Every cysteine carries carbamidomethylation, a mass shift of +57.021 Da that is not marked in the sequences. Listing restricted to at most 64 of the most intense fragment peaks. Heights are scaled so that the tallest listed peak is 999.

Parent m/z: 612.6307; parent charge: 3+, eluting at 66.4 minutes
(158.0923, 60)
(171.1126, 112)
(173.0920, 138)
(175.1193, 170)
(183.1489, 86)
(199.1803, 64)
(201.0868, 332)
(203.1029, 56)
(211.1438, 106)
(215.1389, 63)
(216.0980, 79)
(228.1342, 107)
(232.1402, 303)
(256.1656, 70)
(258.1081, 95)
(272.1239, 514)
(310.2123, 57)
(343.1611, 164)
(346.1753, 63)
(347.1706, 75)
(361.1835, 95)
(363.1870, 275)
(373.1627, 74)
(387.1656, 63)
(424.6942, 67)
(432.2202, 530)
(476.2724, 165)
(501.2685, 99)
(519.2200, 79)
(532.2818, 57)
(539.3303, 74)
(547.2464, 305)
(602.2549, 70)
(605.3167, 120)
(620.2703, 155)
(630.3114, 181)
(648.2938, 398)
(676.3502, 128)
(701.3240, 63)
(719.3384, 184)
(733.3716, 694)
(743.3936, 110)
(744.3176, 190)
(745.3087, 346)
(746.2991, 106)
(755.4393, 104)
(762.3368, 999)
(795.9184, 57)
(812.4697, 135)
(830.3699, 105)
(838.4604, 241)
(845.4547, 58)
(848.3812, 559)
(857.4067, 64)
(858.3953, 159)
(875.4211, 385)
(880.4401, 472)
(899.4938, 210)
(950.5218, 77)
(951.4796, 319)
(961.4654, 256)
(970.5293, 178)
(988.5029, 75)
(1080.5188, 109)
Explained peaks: y1 at 175.1193 | y2 at 232.1402 | y3 at 361.1835 | y4 at 432.2202 | y5 at 547.2464 | y6 at 648.2938 | y7 at 762.3368 | y8 at 875.4211 | y9 at 988.5029 | b3 at 347.1706 | b5 at 519.2200 | b6 at 620.2703 | b7 at 719.3384 | b8 at 848.3812 | b8++ at 424.6942 | b9 at 961.4654 | y1-NH3 at 158.0923 | y7-NH3 at 745.3087 | y7-NH3++ at 373.1627 | y8-H2O at 857.4067 | y8-NH3 at 858.3953 | b4-NH3 at 387.1656 | b6-H2O at 602.2549 | b7-H2O at 701.3240 | b8-H2O at 830.3699 | internal AE-CO at 173.0920 | internal AE at 201.0868 | internal NT at 216.0980 | internal IN at 228.1342 | internal AEG at 258.1081
Peptide matches:
1. SMKGDTVEIINTDAEGR 99%
Elemental formula: C74H126N22O30S
Precursor error: -1.5 ppm
Share of listed intensity explained: 54%
Backbone bonds with an ion: 13 of 16
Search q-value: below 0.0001
Precursor neutral mass: 1834.870 Da
Order not shown by the fragments: S1-K3, G4-D5
Looks chimeric with: AAEAFGAELSEK (2+), giving b3 at 272.1239 | b4 at 343.1611 | y3 at 363.1870 | y4 at 476.2724 | y5 at 605.3167 | y6 at 676.3502 | y7 at 733.3716 | y8 at 880.4401 | y9 at 951.4796 | y10 at 1080.5188

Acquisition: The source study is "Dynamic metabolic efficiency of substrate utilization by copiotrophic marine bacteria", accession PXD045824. The study's record names Alteromonas macleodii and Ruegeria pomeroyi DSS-3. Sample conditions: strain: DSS-3; material: cells; medium: glucose + acetate. The protease used was trypsin. MS used: Orbitrap Fusion.